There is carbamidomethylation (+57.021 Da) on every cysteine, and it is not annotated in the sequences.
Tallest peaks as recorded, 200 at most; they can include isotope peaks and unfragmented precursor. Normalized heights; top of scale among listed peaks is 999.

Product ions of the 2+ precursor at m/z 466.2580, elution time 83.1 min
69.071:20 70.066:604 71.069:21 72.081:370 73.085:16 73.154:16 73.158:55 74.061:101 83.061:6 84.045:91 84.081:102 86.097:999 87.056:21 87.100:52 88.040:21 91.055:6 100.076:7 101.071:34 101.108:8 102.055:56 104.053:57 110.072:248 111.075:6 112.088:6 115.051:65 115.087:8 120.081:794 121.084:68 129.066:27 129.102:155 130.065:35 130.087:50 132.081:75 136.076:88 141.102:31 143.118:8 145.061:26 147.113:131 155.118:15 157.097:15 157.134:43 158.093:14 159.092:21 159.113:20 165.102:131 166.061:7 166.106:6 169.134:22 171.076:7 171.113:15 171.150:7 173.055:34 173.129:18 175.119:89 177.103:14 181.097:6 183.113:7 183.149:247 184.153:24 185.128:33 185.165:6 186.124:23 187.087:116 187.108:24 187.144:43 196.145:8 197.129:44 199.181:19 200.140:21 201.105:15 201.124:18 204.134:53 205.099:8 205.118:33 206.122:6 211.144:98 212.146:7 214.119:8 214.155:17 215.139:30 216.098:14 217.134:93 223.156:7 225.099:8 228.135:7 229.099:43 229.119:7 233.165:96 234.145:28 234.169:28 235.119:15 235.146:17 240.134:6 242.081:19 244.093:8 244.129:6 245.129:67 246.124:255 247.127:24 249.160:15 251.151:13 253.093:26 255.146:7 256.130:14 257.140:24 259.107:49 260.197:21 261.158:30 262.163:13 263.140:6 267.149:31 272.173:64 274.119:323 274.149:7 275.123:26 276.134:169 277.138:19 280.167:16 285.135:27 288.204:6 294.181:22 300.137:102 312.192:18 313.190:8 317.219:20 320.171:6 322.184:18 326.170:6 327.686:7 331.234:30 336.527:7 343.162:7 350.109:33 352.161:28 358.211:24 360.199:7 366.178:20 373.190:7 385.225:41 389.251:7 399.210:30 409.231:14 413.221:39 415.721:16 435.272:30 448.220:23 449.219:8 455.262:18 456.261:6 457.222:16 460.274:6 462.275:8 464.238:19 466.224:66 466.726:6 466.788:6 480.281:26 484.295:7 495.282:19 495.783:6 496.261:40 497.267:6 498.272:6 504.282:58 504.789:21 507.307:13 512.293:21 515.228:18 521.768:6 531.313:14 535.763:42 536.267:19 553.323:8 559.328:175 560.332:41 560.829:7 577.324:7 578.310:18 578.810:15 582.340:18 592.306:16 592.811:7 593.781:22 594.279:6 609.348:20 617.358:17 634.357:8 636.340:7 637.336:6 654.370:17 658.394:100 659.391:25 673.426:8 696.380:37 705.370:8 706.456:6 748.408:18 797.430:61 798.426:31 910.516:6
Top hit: SWVPMAIK
Probability: 98%
Runners-up: nothing close
Theoretical neutral mass: 930.4997 Da
Precursor error: +1.9 ppm
Intensity explained: 41%
Bonds covered: 6 of 7
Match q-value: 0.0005
Source protein: Uncharacterized protein (NEMVEDRAFT_v1g224252, A7T9Q4)
Organism: Nematostella vectensis
Observed mass: 930.501 Da
Stretches of unproven order: S1-W2
Matched peaks: 147.113 = y1 | 260.197 = y2 | 331.234 = y3 | 462.275 = y4 | 559.328 = y5 | 280.167 = y5^2+ | 658.394 = y6 | 274.119 = b2 | 373.190 = b3 | 129.102 = y1-H2O | 130.087 = y1-NH3 | 246.124 = a2 | 300.137 = int(PMA) | 413.221 = int(PMAI) | 70.066 = imm P | 72.081 = imm V | 84.081 = imm K-NH3 | 86.097 = imm L/I | 101.108 = imm K | 104.053 = imm M | 159.092 = imm W | 71.069 = imm P M+1 | 73.085 = imm V M+1 | 87.100 = imm L/I M+1 | 247.127 = a2 M+1 | 275.123 = b2 M+1 | 560.332 = y5 M+1 | 659.391 = y6 M+1

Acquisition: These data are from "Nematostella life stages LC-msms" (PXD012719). The specimen is from Nematostella vectensis. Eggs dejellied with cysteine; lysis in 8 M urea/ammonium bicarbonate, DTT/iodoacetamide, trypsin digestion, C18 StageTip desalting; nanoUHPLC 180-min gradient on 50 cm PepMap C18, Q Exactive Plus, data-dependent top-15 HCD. Digestion enzyme: trypsin. The fragmentation method was HCD.